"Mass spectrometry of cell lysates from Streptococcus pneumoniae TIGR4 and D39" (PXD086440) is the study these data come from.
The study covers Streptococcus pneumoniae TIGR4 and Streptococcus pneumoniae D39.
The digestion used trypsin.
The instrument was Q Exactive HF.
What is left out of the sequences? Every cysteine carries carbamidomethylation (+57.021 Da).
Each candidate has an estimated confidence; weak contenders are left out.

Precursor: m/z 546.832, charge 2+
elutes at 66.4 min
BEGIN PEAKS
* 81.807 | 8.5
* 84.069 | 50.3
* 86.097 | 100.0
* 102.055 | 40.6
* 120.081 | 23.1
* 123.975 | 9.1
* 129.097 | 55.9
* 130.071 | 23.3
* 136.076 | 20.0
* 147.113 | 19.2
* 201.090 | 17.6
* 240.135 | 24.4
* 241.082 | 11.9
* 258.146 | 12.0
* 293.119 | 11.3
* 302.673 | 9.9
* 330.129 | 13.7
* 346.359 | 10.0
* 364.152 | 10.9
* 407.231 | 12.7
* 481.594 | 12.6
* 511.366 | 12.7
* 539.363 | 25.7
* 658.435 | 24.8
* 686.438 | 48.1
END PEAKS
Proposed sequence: RVLGLFPYK
Est. probability: 0.90
Could also be: n/a
Cleavages seen: 3 of 8; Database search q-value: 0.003; Precursor neutral mass: 1091.649 Da; Residues the ladder does not order: R1-L5, P7-Y8
What each peak is:
BEGIN PEAKS
* 81.807 | 8.5 "n/a"
* 84.069 | 50.3 "n/a"
* 86.097 | 100.0 "Imm-L/I"
* 102.055 | 40.6 "n/a"
* 120.081 | 23.1 "Imm-F"
* 123.975 | 9.1 "n/a"
* 129.097 | 55.9 "n/a"
* 130.071 | 23.3 "n/a"
* 136.076 | 20.0 "Imm-Y"
* 147.113 | 19.2 "y1"
* 201.090 | 17.6 "n/a"
* 240.135 | 24.4 "n/a"
* 241.082 | 11.9 "n/a"
* 258.146 | 12.0 "n/a"
* 293.119 | 11.3 "n/a"
* 302.673 | 9.9 "n/a"
* 330.129 | 13.7 "n/a"
* 346.359 | 10.0 "n/a"
* 364.152 | 10.9 "n/a"
* 407.231 | 12.7 "y3"
* 481.594 | 12.6 "n/a"
* 511.366 | 12.7 "n/a"
* 539.363 | 25.7 "b5"
* 658.435 | 24.8 "n/a"
* 686.438 | 48.1 "b6"
END PEAKS